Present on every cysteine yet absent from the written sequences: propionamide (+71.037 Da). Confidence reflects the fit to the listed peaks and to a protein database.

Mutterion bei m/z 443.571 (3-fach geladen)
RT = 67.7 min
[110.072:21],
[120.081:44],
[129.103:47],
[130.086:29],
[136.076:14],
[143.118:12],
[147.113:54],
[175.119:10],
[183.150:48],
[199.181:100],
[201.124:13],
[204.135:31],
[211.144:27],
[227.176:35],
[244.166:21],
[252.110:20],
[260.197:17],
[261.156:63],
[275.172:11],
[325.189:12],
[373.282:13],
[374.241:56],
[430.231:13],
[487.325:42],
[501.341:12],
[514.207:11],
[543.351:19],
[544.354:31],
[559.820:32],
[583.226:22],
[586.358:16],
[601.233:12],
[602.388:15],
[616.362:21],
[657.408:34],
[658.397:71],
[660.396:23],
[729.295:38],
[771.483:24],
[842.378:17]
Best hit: NHDFSAGLIIGGK - 0.99
Modified residues: none
Monoisotopic mass: 1327.6884 Da
Intensity explained: 58%
Bond coverage: 9 of 12
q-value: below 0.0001
From protein: Probable ATP-dependent RNA helicase DDX10 (DDX10, Q13206)
Protein positions: 167-179
Residues the ladder does not order: N1-H2, D3-F4, A6-G7
Assigned peaks: 110.072 is Imm-H, 120.081 is Imm-F, 129.103 is y1-H2O, 130.086 is y1-NH3, 147.113 is y1, 199.181 is int LI-CO, 204.135 is y2, 227.176 is int LI, 244.166 is y5^2, 252.110 is b2, 261.156 is y3, 374.241 is y4, 487.325 is y5, 514.207 is b4, 583.226 is b5-H2O, 601.233 is b5, 729.295 is b7, 842.378 is b8

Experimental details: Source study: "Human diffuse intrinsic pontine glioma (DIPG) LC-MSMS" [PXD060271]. The sample analysed here came from Homo sapiens. The protease here was trypsin. MS2 spectra: HCD, acquired on Q Exactive HF.